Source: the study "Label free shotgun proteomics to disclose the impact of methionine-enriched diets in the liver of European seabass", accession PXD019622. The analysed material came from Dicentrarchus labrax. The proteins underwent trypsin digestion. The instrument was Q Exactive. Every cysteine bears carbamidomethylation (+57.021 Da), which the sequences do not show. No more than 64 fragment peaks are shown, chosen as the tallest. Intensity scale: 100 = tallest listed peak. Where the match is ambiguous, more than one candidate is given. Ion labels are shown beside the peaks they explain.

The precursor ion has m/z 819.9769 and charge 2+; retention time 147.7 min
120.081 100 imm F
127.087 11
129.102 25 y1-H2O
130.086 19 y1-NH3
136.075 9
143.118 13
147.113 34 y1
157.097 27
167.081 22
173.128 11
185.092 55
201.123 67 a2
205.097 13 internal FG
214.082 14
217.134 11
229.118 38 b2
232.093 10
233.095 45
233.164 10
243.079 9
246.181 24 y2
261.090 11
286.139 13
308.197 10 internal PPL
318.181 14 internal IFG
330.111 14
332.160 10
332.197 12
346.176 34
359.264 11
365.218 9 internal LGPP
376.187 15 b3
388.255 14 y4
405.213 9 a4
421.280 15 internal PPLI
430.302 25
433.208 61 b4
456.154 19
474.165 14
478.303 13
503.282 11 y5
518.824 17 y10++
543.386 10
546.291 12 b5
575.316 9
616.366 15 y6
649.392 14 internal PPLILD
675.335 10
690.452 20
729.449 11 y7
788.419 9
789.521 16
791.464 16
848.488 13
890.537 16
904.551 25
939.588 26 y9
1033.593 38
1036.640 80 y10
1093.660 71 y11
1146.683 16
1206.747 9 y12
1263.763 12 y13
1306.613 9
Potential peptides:
  DIFGLGPPLILDAAVK (prob. 0.99)
Mods: none
Chemical formula: C78H127N17O21
Calculated monoisotopic mass: 1637.9392 Da
Intensity explained: 54%
Backbone bonds with an ion: 12 of 15
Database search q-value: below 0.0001
Protein: Interferon-related developmental regulator 2 (ifrd2, A0A8C4IRT2)
Position in protein: 404-419
Further peaks fit a co-eluting peptide: EMSGSLEDVFLAIVK (2+, m/z 819.43): 261.090 [b2] | 359.264 [y3] | 430.302 [y4] | 543.386 [y5] | 690.452 [y6] | 789.521 [y7] | 904.551 [y8] | 1033.593 [y9] | 1146.683 [y10]